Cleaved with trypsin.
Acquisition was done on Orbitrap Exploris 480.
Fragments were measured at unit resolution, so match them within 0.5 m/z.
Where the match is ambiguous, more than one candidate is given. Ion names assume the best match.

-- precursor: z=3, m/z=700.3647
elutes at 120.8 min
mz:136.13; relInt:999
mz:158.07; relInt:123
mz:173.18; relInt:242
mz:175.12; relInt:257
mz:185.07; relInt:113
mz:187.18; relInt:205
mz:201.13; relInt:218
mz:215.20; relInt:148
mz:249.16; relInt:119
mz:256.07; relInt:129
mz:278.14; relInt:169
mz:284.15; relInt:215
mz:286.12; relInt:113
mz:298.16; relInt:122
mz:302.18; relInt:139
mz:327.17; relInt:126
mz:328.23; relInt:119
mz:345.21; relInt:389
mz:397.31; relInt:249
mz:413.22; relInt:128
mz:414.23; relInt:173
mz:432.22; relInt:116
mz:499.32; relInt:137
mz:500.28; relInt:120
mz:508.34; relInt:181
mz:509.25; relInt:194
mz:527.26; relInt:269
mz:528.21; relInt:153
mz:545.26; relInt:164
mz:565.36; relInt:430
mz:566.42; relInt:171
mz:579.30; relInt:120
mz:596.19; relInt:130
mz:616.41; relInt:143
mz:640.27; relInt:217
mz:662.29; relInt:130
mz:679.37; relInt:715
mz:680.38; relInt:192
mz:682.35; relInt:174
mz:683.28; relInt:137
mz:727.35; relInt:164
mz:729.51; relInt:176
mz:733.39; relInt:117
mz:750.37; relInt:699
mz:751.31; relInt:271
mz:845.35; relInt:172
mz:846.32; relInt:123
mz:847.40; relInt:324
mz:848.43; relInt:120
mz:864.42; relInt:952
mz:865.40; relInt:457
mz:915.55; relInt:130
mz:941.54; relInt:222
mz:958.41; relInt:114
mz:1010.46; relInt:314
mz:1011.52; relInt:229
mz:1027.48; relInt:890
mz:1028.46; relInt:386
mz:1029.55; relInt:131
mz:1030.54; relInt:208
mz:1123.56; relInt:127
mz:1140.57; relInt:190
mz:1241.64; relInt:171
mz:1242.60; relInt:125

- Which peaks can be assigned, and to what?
  136.13 → Imm-Y
864.42 → y8
1027.48 → y9
679.37 → y6
750.37 → y7
865.40 → y8 M+1
565.36 → y5
345.21 → y3
1028.46 → y9 M+1
847.40 → y8-NH3
1010.46 → y9-NH3
751.31 → y7 M+1
527.26 → b6-H2O
175.12 → y1
173.18 → y3(2+) or b4(2+)
1011.52 → y9-NH3 M+1
941.54 → b10-H2O
640.27 → b7-H2O
680.38 → y6 M+1
1140.57 → y10
508.34 → y4
414.23 → b5-H2O
1241.64 → y11
566.42 → y5 M+1
727.35 → b8-H2O
545.26 → b6
662.29 → y6-NH3
1123.56 → y10-NH3
327.17 → b4-H2O or y3-H2O
1242.60 → y11 M+1
158.07 → y1-NH3
848.43 → y8-NH3 M+1
733.39 → y7-NH3
432.22 → b5

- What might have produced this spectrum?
  AGTDSIISLTLYNANGYGIR
Posterior probability: 99%
Could also be: none

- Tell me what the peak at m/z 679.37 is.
  m/z 679.37 is due to y6, that is, the last 6 residues (NGYGIR), charge 1+.

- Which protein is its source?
  PLAT domain-containing protein (LOC101262509, A0A3Q7G5R7), residues 47 to 66.